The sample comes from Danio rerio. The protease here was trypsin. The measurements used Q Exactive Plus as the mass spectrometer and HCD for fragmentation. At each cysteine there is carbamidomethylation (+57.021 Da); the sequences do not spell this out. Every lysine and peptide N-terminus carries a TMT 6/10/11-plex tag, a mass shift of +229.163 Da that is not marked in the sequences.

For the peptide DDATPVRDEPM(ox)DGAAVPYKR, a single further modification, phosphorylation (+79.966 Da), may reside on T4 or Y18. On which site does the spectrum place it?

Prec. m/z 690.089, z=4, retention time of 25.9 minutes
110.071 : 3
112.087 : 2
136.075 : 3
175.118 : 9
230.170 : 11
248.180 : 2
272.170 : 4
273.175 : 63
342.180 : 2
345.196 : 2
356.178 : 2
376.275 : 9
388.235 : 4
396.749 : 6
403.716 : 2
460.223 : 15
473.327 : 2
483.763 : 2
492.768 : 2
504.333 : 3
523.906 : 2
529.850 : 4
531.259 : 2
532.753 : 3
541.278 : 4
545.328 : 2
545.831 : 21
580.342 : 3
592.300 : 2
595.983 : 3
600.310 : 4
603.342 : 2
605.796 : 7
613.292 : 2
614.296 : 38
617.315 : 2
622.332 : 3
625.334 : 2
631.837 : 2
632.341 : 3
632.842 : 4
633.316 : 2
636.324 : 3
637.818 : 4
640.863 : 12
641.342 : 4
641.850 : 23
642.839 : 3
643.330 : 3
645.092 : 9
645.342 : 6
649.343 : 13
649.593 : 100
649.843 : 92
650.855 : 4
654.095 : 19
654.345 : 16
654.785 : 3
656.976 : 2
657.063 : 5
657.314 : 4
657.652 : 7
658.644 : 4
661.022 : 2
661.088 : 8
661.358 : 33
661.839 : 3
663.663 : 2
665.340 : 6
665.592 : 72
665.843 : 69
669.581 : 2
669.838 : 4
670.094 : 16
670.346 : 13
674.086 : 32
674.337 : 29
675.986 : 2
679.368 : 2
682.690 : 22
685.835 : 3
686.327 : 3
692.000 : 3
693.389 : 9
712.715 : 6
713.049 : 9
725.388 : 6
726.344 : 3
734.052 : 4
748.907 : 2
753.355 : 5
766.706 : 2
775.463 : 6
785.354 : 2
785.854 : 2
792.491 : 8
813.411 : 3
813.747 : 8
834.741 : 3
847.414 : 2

The site is T4: DDAT(ph)PVRDEPM(ox)DGAAVPYKR. Looking at y8(2+) at 545.831, y16(3+) at 682.690 and y4 at 792.491, the match is with T4, not with Y18.

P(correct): 0.99
Interpreted peaks:
665.59  precursor-H3PO4(4+)
665.84  precursor-H3PO4(4+) M+1
614.30  b4-H3PO4
674.09  precursor-CH4SO(4+)
674.34  precursor-CH4SO(4+) M+1
682.69  y16(3+)
545.83  y8(2+)
460.22  b2
230.17  cleaved tag
175.12  y1
693.39  y11-CH4SO(2+)
792.49  y4
605.80  b9-H3PO4(2+)
775.46  y4-NH3
396.75  y4(2+)
725.39  y11(2+)
388.24  y4-NH3(2+)
541.28  b8-H3PO4(2+)
136.08  imm(Y)
532.75  b7(2+)
685.84  precursor-NH3(4+)
654.79  b9(2+)
345.20  b1
785.85  b12-H3PO4(2+) M+1
617.32  y14(3+)
483.76  b7-H3PO4(2+)
766.71  y18(3+)
603.34  y9(2+)
847.41  y13(2+)
112.09  imm(R-NH3)
785.35  b12-H3PO4(2+)
531.26  b3